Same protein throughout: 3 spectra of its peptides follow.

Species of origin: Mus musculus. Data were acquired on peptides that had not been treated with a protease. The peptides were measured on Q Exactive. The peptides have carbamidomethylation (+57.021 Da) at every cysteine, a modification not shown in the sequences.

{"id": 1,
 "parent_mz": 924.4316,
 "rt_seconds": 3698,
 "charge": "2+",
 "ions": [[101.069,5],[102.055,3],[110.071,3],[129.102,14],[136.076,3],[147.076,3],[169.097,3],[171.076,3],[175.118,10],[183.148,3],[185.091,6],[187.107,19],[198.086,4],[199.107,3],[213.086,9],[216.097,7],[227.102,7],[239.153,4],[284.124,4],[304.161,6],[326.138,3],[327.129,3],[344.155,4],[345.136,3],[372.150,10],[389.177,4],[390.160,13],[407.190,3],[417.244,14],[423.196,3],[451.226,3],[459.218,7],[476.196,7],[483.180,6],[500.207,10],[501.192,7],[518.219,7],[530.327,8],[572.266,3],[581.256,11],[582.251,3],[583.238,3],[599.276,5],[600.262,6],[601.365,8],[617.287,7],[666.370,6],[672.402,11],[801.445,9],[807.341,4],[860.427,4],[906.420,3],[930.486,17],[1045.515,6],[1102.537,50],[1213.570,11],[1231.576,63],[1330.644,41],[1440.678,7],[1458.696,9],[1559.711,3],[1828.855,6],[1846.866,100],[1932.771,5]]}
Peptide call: SSNTQVEGDEEAALLER (firm)
Peak identities: 101.069: Q immonium, 102.055: E immonium, 147.076: a2, 175.118: y1, 198.086: int. NT-H2O, 216.097: int. NT, 304.161: y2, 344.155: int. NTQ, 372.150: b4-H2O, 390.160: b4, 417.244: y3, 500.207: b5-H2O, 501.192: b5-NH3, 518.219: b5, 530.327: y4, 599.276: b6-H2O, 600.262: b6-NH3, 601.365: y5, 617.287: b6, 672.402: y6, 801.445: y7, 930.486: y8, 1045.515: y9, 1102.537: y10, 1213.570: y11-H2O, 1231.576: y11, 1330.644: y12, 1458.696: y13

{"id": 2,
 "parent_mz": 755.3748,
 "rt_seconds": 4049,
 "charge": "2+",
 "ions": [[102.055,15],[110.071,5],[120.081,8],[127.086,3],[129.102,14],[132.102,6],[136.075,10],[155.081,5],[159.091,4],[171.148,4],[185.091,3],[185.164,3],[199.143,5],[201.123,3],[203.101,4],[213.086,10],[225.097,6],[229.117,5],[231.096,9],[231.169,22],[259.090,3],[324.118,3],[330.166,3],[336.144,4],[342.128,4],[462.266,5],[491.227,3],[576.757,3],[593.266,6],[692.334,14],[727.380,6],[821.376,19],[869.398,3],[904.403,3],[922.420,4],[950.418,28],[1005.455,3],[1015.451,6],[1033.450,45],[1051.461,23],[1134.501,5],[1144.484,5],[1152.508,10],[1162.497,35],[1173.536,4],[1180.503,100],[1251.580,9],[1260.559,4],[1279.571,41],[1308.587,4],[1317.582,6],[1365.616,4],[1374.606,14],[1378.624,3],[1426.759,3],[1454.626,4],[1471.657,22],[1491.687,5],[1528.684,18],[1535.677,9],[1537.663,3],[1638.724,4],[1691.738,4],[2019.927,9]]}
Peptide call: SGRYEVEETEVVI (firm)
Peak identities: 102.055: E immonium, 132.102: y1, 136.075: Y immonium, 171.148: int. VV-CO, 199.143: int. VV, 201.123: int. EV-CO, 203.101: int. ET-CO, 213.086: int. ET-H2O, 229.117: int. EV, 231.096: int. ET, 231.169: y2, 259.090: int. EE, 330.166: int. TEV, 593.266: b5, 692.334: b6, 821.376: b7, 922.420: a8, 950.418: b8, 1033.450: b9-H2O, 1051.461: b9, 1152.508: a10, 1162.497: b10-H2O, 1180.503: b10, 1251.580: a11, 1279.571: b11

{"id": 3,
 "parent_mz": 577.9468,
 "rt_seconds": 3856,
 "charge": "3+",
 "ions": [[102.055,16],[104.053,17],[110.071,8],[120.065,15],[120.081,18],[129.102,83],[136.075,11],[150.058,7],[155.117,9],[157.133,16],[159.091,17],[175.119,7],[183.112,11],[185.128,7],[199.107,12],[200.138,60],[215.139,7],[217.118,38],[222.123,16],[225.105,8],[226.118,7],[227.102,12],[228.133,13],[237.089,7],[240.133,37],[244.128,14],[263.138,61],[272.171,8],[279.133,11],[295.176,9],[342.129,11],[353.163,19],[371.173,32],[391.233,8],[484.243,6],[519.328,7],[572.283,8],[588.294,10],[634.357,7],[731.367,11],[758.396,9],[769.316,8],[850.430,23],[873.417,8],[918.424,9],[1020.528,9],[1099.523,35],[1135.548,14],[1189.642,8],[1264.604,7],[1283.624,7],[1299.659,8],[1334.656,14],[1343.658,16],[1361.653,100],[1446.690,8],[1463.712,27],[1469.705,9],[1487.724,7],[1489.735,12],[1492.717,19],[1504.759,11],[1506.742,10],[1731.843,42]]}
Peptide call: [Gln->pyro-Glu]-QKMPEDGLSEDKKPF (firm)
Peak identities: 102.055: E immonium, 104.053: M immonium, 120.081: F immonium, 222.123: b2-H2O, 240.133: b2, 263.138: y2, 342.129: int. PED, 353.163: b3-H2O, 371.173: b3, 391.233: y3, 519.328: y4, 634.357: y5, 769.316: b7, 850.430: y7, 1020.528: y9, 1264.604: y11, 1361.653: y12

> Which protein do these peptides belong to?
Caldesmon 1 (Cald1, E9QA15).

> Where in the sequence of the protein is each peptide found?
SSNTQVEGDEEAALLER (83-99), SGRYEVEETEVVI (157-169), QKMPEDGLSEDKKPF (596-610).

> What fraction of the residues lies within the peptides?
45 of 768 residues, which is 6%.